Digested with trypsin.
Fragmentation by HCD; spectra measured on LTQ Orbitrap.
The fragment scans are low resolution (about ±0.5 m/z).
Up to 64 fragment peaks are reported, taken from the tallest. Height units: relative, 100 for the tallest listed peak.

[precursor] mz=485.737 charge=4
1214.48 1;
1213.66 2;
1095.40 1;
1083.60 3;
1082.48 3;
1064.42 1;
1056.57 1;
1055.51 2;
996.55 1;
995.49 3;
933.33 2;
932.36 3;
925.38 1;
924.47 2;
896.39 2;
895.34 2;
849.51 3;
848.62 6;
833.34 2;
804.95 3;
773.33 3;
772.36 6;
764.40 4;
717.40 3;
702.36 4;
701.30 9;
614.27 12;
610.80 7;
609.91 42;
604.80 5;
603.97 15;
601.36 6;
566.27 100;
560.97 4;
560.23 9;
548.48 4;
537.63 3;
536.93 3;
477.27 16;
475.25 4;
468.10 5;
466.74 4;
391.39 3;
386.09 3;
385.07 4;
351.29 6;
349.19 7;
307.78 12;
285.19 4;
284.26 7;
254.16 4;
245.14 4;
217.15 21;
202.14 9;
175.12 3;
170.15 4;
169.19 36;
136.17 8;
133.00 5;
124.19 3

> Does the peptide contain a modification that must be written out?
Yes, report carbamidomethylation on C9.

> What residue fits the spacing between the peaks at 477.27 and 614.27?
The spacing of 137.00 matches histidine (H), whose residue mass is 137.06.

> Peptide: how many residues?
16 residues long.

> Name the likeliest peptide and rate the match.
LMSFRPIYC(cam)ASHQSSR [99%]

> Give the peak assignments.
[(566.27, "y14+++"), (609.91, "y15+++"), (217.15, "a2"), (477.27, "y4"), (307.78, "y5++"), (614.27, "y5"), (560.23, "b14+++ or y14-H2O+++"), (701.30, "y6"), (136.17, "imm Y"), (349.19, "y3"), (351.29, "y6++"), (848.62, "y14++"), (772.36, "y7"), (702.36, "y6 13C"), (466.74, "y8++"), (175.12, "y1"), (773.33, "y7 13C"), (804.95, "y13++"), (932.36, "y8"), (1095.40, "y9")]

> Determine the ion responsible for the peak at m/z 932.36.
At m/z 932.36 the ion is y8, which denotes the last 8 residues (CASHQSSR), charge 1+.